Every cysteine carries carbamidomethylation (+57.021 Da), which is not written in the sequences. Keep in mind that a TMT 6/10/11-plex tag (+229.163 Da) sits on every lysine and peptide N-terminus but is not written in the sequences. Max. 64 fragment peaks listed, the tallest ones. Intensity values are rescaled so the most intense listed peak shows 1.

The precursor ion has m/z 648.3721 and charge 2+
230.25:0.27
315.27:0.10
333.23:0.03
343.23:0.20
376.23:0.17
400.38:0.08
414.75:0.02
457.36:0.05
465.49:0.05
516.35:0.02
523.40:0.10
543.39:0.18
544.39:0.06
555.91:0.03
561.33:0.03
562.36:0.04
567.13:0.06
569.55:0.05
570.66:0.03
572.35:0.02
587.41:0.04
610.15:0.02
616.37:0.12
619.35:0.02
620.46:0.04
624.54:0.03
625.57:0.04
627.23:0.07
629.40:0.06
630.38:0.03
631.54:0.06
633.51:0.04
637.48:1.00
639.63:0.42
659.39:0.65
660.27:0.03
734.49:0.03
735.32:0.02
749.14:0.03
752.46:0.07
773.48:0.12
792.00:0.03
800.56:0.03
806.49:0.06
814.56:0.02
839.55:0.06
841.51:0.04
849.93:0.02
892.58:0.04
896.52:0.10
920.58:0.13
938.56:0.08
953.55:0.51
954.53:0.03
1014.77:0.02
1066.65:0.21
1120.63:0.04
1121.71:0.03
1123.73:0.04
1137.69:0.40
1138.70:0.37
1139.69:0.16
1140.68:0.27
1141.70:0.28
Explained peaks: y1 at 376.23, y2 at 523.40, y3 at 637.48, y4 at 752.46, y5 at 839.55, y6 at 896.52, y7 at 953.55, b1 at 343.23, b2 at 400.38, b3 at 457.36, b4 at 544.39, b5 at 659.39, b6 at 773.48, b7 at 920.58, y3-18 at 619.35, y3-17 at 620.46, y4-18 at 734.49, a1 at 315.27, a4 at 516.35, p-18^2 at 639.63, b5 M+1 at 660.27, y7 M+1 at 954.53
Rank 1: LGGSDNFK
ID confidence: very strong, 99%
Modified residues: only the fixed ones; Formula: C52[13C]8H96N12[15N]2O17; Precursor error: +0.7 ppm; Matched intensity: 53%; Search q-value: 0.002; Protein match: Prostaglandin E synthase 3 (PTGES3, Q15185); Residues: 41-48; Organism: Homo sapiens

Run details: The sample under study is from Homo sapiens. Sample details: run type: fraction series; strain: Jurkat; material: cells; health: T-cell acute lymphoblastic leukemia cell line; time: 4 hours; tmt channels: vehicle (DMSO) x3, ALV1 1 µM, ALV2 1 µM; fraction: 15. The proteins underwent trypsin digestion. MS2 spectra: CID, acquired on Orbitrap Fusion Lumos. The fragment scans are low resolution (about ±0.5 m/z).